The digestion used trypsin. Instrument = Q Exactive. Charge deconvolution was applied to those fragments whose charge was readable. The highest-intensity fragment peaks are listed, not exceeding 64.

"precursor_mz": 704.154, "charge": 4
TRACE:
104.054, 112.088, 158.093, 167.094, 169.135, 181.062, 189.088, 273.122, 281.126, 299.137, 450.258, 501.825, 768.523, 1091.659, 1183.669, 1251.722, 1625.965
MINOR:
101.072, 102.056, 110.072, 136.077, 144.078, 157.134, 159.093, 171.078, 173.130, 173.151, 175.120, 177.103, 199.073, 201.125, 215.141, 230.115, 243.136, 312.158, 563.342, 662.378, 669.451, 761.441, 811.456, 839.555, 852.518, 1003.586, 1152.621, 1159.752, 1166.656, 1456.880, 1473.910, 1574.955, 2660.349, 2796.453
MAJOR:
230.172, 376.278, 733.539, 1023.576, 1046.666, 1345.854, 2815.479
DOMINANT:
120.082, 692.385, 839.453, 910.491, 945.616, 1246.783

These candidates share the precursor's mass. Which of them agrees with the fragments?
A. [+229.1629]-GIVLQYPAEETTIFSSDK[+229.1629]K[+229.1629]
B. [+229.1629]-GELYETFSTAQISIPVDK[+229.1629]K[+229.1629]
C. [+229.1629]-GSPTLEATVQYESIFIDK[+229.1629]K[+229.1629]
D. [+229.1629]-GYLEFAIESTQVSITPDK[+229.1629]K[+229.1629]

[+229.1629]-GYLEFAIESTQVSITPDK[+229.1629]K[+229.1629], listed as D.

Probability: 0.99
Annotation: 376.278 -> y1; 733.539 -> y2; 945.616 -> y4; 1046.666 -> y5; 1159.752 -> y6; 1246.783 -> y7; 1345.854 -> y8; 1473.910 -> y9; 1574.955 -> y10; 450.258 -> b2; 563.342 -> b3; 692.385 -> b4; 839.453 -> b5; 910.491 -> b6; 1023.576 -> b7; 1152.621 -> b8; 1456.880 -> y9-NH3; 811.456 -> a5; 171.078 -> internal ST-H2O; 173.130 -> internal SI-CO; 189.088 -> internal ST; 201.125 -> internal SI; 215.141 -> internal IT; 230.115 -> internal TQ; 243.136 -> internal LE; 101.072 -> imm(Q); 102.056 -> imm(E); 120.082 -> imm(F); 136.077 -> imm(Y); 230.172 -> whole tag